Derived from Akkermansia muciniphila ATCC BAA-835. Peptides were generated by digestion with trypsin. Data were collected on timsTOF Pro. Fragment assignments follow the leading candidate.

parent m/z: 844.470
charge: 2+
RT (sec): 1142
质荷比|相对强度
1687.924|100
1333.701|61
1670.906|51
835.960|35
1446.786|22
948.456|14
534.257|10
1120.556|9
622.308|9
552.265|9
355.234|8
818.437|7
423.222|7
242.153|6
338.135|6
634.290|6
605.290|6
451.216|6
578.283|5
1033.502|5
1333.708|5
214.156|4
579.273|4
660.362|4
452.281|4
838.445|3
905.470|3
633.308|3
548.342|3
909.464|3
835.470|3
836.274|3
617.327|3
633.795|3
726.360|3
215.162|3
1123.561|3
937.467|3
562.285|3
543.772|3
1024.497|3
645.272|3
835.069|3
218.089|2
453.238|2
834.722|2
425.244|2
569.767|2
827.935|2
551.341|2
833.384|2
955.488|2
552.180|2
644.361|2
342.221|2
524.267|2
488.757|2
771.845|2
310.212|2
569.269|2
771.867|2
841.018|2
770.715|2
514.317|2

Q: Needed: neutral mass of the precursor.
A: Taking the proton mass 1.00728 off the m/z and then multiplying by 2 gives 1686.925 Da.

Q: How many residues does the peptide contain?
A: Residue count: 15.

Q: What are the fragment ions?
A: 644.361 y5, 909.464 y8 +GHA, 1024.497 y9 +N[+0.9840], 1123.561 y10 +V, 562.285 y10++, 1333.701 y12 +PI, 1446.786 y13 +L, 242.153 b2 +QI, 355.234 b3 +L, 452.281 b4 +P, 548.342 b5-NH3, 214.156 a2, 835.470 parent-H2O++, 835.960 parent-NH3++, 1687.924 parent, 310.212 int(PIV)

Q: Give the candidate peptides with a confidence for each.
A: QILPIVN[+0.9840]GHAMQPLR [fairly confident]

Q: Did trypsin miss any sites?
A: None present.

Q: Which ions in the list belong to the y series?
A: y5, y8, y9, y10, y12 and y13.